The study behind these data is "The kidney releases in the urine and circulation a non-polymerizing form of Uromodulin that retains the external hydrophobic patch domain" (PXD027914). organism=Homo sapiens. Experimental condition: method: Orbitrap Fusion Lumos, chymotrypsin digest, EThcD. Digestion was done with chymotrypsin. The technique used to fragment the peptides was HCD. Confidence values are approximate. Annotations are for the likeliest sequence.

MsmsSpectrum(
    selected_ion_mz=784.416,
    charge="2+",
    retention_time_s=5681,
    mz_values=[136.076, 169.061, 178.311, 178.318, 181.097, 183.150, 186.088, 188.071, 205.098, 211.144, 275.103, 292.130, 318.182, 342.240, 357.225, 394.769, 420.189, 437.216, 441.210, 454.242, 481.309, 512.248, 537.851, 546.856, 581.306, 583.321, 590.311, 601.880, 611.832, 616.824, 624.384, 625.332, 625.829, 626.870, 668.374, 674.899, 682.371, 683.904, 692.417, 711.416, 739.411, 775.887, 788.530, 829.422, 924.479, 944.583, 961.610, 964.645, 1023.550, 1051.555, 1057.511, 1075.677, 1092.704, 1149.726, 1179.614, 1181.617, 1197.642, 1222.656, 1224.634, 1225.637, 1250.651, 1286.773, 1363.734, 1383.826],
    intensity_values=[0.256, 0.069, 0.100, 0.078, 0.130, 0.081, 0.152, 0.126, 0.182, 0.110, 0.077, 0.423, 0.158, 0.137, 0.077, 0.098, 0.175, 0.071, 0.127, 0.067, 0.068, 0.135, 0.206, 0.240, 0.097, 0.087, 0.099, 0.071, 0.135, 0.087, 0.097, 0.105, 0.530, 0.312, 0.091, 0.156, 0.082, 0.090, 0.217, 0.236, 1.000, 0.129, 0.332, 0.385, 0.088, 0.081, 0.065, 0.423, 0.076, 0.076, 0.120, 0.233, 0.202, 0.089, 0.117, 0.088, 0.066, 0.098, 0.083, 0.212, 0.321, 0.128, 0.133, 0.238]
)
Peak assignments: y1 205.098, y2 318.182, internal PGGTQ 441.210, internal PGGTQA 512.248, b12-H2O^2+ 581.306, b5 583.321, b12^2+ 590.311, b13-H2O^2+ 616.824, b13^2+ 625.829, b14^2+ 682.371, a7 711.416, b7 739.411, y8 829.422, b11 1051.555, b12 1179.614, a13 1222.656, b13 1250.651, b14 1363.734
Candidates, best first: {"TRLPDGVPGGTQALW": "90%"}
PTMs: none
Chemical formula: C70H110N20O21
Share of listed intensity explained: 37%
Bond coverage: 6 of 14
Protein: Insulin-like growth factor-binding protein complex acid labile subunit (IGFALS, P35858)